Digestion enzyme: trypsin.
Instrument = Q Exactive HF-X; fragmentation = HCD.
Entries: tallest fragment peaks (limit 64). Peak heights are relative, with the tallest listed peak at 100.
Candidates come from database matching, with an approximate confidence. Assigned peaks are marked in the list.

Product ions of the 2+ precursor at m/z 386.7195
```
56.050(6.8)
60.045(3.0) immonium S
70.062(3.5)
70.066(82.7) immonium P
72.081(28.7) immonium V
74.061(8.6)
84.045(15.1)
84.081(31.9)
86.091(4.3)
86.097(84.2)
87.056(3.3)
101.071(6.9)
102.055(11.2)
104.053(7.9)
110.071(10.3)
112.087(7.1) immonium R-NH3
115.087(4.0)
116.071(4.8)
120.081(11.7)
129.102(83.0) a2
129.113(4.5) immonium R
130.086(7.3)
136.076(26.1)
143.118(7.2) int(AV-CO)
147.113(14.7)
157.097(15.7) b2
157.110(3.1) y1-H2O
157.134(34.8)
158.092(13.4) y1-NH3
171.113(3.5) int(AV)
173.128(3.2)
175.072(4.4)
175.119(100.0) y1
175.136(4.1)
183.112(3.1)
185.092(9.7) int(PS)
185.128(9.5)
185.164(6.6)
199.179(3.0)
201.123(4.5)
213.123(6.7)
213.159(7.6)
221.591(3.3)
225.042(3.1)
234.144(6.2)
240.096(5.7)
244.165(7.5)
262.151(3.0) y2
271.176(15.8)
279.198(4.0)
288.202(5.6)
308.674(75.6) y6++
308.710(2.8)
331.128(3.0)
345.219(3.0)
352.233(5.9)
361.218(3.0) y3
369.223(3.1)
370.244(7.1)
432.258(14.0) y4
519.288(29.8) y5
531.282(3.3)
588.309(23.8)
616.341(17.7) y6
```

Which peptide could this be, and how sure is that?
* GVPSAVSR (99%)

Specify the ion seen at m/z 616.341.
At m/z 616.341 the ion is y6, which denotes the last 6 residues (PSAVSR), charge 1+.

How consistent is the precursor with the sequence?
The calculated m/z is 386.7192, so the error is +0.7 ppm.